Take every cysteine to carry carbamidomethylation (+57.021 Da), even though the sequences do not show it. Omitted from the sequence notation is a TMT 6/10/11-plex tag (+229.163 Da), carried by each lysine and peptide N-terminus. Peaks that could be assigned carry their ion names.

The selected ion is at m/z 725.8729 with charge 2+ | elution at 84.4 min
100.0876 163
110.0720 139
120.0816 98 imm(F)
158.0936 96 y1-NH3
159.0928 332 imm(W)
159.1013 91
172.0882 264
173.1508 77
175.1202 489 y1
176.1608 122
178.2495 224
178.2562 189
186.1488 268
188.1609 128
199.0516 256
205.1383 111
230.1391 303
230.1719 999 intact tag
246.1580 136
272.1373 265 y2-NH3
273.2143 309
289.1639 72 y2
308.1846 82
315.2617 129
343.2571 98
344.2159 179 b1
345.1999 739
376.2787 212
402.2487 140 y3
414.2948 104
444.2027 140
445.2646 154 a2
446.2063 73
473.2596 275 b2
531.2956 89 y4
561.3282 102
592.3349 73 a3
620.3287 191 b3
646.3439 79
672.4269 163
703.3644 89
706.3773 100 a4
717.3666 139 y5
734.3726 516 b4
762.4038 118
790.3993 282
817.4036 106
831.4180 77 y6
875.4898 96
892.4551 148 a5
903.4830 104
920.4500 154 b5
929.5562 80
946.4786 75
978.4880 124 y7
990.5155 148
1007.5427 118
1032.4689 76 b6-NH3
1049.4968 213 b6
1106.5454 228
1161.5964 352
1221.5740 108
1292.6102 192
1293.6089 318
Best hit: NEFNWEINR
Confidence: high, 99%
PTMs: only the fixed ones
Backbone bonds with an ion: 8 of 8
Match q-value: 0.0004
Protein: Putative ATP-dependent helicase (Dhaf_4009, B8FT03)
Protein positions: 501-509

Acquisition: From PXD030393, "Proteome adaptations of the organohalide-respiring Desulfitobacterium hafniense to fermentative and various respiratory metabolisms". The sample comes from Desulfitobacterium hafniense DCB-2. Digestion was done with trypsin. Mass spectrometer: Orbitrap Fusion Lumos. Fragmentation method: HCD.